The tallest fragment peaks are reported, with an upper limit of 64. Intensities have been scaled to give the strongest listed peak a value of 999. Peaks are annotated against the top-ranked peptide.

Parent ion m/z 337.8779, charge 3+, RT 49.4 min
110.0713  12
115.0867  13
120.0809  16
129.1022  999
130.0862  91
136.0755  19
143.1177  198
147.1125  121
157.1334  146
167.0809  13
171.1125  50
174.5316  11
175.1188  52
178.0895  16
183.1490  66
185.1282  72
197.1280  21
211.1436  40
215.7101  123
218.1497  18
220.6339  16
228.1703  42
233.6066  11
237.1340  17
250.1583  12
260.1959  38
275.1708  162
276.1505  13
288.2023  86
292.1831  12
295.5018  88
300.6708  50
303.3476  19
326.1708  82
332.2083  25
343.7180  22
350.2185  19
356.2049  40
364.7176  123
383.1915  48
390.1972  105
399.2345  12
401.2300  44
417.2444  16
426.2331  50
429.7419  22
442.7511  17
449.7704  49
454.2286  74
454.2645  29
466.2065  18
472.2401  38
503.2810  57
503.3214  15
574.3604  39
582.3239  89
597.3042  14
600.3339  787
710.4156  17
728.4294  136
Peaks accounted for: 147.1125 is y1 | 218.1497 is y2 | 275.1708 is y3 | 390.1972 is y4 | 503.2810 is y5 | 600.3339 is y6 | 300.6708 is y6^2+ | 728.4294 is y7 | 364.7176 is y7^2+ | 449.7704 is y9^2+ | 185.1282 is b2 | 129.1022 is y1-H2O | 130.0862 is y1-NH3 | 582.3239 is y6-H2O | 710.4156 is y7-H2O | 356.2049 is y7-NH3^2+ | 157.1334 is a2 | 143.1177 is internal-AV-CO | 171.1125 is internal-AV | 183.1490 is internal-PL-CO | 211.1436 is internal-PL | 228.1703 is internal-VK | 326.1708 is internal-PLD | 383.1915 is internal-PLDG | 454.2286 is internal-PLDGA | 454.2645 is internal-KPLD
What it could be:
1) LAVKPLDGAK	confident, 99%
Modified residues: none
Chemical formula: C46H82N12O13
Theoretical neutral mass: 1010.6124 Da
Cleavages seen: 9 of 9
Protein: CoB--CoM heterodisulfide reductase subunit B (NAMH_1123, B9LA62)
Residues: 210-219

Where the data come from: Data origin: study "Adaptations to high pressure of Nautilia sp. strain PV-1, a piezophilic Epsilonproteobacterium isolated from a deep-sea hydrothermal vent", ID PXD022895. Sample: Nautilia sp. PV-1. Recorded for this sample: strain: PV-1; material: cells; genome: NZ_CP026530. Proteins were digested with trypsin. The instrument in this experiment was Q Exactive HF.